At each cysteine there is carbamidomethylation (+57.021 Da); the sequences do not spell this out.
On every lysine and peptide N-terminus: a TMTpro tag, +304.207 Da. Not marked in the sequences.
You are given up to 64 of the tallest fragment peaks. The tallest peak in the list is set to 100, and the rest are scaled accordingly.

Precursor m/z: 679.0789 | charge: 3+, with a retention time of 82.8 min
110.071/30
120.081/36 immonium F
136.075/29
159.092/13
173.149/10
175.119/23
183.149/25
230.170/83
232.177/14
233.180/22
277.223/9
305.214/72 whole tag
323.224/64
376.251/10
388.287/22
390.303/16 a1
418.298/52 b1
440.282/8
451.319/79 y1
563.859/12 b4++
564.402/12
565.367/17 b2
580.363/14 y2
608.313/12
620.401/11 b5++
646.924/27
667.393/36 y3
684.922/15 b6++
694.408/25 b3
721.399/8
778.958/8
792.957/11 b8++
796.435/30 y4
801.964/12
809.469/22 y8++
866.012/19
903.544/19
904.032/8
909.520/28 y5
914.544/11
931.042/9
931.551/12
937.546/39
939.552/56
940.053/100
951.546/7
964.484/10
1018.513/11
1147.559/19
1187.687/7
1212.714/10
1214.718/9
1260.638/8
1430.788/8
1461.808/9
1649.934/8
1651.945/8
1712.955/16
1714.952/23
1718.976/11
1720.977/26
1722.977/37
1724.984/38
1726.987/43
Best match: LFEKLESEK
How sure: confident
Alternative assignments: none
Modified residues: only the fixed ones | Theoretical neutral mass: 2034.2183 Da | Explained intensity: 32% | Source protein: Alpha-parvin (PARVA, Q9NVD7) | Protein positions: 132-140 | Organism: Homo sapiens

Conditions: Taxonomy: Homo sapiens. Proteins were cut into peptides with trypsin. Instrument and fragmentation method: Orbitrap Exploris 480, HCD.